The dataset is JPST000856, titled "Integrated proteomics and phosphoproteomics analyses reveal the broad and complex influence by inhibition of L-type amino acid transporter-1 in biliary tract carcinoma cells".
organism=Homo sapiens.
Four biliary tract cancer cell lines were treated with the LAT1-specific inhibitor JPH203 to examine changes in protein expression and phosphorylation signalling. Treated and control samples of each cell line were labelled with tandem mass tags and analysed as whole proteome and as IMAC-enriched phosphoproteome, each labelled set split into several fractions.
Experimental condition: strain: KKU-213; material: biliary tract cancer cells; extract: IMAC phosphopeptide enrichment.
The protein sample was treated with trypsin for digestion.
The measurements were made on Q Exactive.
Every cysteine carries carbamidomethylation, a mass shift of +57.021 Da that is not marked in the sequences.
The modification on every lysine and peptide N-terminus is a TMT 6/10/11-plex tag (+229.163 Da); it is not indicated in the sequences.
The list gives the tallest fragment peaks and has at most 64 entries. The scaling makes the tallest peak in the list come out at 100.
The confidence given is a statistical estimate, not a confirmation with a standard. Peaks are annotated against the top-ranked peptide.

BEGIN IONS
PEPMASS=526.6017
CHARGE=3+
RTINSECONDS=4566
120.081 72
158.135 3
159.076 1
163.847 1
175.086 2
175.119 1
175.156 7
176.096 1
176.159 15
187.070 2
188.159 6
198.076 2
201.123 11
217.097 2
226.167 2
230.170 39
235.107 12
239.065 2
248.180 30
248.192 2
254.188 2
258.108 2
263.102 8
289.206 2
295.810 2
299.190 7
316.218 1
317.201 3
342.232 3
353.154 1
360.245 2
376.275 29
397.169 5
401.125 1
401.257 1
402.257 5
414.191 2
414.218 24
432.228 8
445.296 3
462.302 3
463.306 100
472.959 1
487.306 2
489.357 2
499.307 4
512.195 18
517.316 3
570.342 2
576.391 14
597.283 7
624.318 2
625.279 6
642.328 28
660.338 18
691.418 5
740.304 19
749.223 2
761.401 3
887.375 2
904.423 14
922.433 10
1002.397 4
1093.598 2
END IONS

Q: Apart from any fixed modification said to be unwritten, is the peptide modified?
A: Yes, namely phosphorylation on S1.

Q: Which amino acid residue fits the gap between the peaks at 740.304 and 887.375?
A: Delta = 147.071; match: phenylalanine (F) (residue mass 147.068).

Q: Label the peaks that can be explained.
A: y1 +K (376.275); y2 +S (463.306); y3 +I (576.391); y4 +D (691.418); b1 +S[+79.9663] (397.169); b2 +D (512.195); b3 +L (625.279); b4 +D (740.304); b5 +F (887.375); b6 +D (1002.397); y2-H2O (445.296); b2-H3PO4 (414.218); b4-H3PO4 (642.328); b6-H3PO4 (904.423); a3 (597.283); int. IS (201.123); int. DF-CO (235.107); int. DF (263.102); imm. F (120.081); tag ion (230.170)

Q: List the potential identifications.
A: S[+79.9663]DLDFDISK (confidence 99%)